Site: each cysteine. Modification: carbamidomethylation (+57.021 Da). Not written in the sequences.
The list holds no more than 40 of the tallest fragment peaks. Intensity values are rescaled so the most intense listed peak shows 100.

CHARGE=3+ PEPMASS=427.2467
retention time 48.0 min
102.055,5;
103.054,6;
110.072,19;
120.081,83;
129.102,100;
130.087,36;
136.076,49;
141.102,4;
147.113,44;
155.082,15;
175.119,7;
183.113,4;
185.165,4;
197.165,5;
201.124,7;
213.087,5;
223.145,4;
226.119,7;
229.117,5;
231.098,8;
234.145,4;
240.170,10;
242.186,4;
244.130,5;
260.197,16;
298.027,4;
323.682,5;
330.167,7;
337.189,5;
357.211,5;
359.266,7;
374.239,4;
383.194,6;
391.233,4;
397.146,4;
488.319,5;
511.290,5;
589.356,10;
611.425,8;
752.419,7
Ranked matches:
- [+43.0058]-KIDKYTEVLK (prob. 98%)
Theoretical neutral mass: 1278.7184 Da
Bond coverage: 5 of 9
Protein's organism: Homo sapiens
Peak annotations:
- y1, 147.113
- y2, 260.197
- y3, 359.266
- y5, 589.356
- y6, 752.419
- y1-H2O, 129.102
- y1-NH3, 130.087
- y2-H2O, 242.186
- b3-NH3, 383.194
- b4-NH3, 511.290
- b5-H2O++, 337.189
- internal-TEV, 330.167
- internal-IDK, 357.211
- Imm-E, 102.055
- Imm-Y, 136.076

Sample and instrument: Sample organism: Homo sapiens. Conditions of this sample: material: colon tissue; method: LC-MS/MS, Q Exactive HF. Protease for the digest: trypsin. Fragmentation was done with HCD.